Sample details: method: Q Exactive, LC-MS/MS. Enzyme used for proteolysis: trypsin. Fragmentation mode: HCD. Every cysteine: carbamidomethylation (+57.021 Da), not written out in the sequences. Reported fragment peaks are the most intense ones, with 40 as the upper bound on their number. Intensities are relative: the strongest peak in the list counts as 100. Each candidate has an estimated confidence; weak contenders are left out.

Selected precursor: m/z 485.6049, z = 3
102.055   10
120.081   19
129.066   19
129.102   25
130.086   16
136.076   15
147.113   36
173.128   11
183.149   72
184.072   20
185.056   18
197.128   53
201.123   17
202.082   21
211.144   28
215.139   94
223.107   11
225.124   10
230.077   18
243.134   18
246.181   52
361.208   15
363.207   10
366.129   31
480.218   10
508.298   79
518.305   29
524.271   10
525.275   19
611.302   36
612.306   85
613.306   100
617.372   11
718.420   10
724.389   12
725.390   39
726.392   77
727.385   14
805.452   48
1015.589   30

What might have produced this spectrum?
NDPLPISTVGTRGK (confidence 0.99)

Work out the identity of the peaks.
129.102 → y1-H2O
130.086 → y1-NH3
147.113 → y1
202.082 → a2
230.077 → b2
508.298 → y10(2+)
518.305 → y5
617.372 → y6
718.420 → y7
805.452 → y8
1015.589 → y10

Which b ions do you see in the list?
b2.